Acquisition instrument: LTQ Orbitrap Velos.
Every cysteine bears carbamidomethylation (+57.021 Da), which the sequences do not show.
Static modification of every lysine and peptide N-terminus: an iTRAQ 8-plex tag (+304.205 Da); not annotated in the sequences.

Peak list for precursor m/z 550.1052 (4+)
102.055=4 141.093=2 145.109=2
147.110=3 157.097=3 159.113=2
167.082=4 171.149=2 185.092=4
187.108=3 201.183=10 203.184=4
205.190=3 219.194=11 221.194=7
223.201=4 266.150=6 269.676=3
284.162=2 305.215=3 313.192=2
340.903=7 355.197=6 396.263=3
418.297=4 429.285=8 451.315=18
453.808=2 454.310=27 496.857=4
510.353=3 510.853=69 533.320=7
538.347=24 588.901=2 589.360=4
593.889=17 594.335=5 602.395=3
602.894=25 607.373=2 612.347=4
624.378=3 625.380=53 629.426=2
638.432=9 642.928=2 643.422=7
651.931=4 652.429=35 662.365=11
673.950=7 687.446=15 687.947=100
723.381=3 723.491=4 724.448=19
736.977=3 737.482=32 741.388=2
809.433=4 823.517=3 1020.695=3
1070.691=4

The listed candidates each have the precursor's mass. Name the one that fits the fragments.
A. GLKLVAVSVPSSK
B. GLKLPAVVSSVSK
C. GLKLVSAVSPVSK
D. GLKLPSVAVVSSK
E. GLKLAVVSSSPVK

GLKLPSVAVVSSK, option D. Matched b and y ions by option: 9 for A, 9 for B, 7 for C, 15 for D and 5 for E.

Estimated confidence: firm, 99%
Annotated peaks: 451.32: y(1); 538.35: y(2); 269.68: y(2)++; 625.38: y(3); 313.19: y(3)++; 724.45: y(4); 823.52: y(5); 589.36: y(9)++; 454.31: b(3)++; 1020.70: b(4); 510.85: b(4)++; 602.89: b(6)++; 652.43: b(7)++; 687.95: b(8)++; 737.48: b(9)++; 607.37: y(3)-H2O; 593.89: b(6)-H2O++; 643.42: b(7)-H2O++; 157.10: internal PS-CO; 159.11: internal SV-CO; 167.08: internal PS-H2O; 185.09: internal PS; 187.11: internal SV; 266.15: internal PSV-H2O; 284.16: internal PSV; 355.20: internal PSVA; 305.22: tag ion